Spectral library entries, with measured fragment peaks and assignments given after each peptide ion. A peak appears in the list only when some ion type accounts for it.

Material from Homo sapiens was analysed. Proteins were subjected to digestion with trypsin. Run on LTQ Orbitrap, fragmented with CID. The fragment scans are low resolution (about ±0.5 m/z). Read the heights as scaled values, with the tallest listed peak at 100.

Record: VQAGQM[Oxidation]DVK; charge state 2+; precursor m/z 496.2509
211.2 : 4.3% [b2-NH3]
228.3 : 11.5% [b2]
299.3 : 16.7% [b3]
355.9 : 31.2% [b4]
446.9 : 11.3% [y8²⁺]
487.3 : 6.0% [precursor-H2O²⁺]
508.4 : 3.4% [y4]
693.3 : 2.9% [y6]
764.3 : 100.0% [y7]
How sure: firm, 99%

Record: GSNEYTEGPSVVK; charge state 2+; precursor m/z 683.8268
371.4 : 16.1% [b4-NH3]
529.6 : 27.1% [y5]
551.6 : 30.2% [b5]
586.6 : 48.5% [y6]
652.2 : 14.2% [b6]
674.7 : 100.0% [precursor-H2O²⁺]
715.4 : 17.9% [y7]
764.6 : 25.2% [b7-NH3]
781.2 : 28.9% [b7]
816.6 : 48.3% [y8]
838.4 : 31.2% [b8]
979.7 : 19.7% [y9]
1220.8 : 42.9% [b12]
How sure: firm, 99%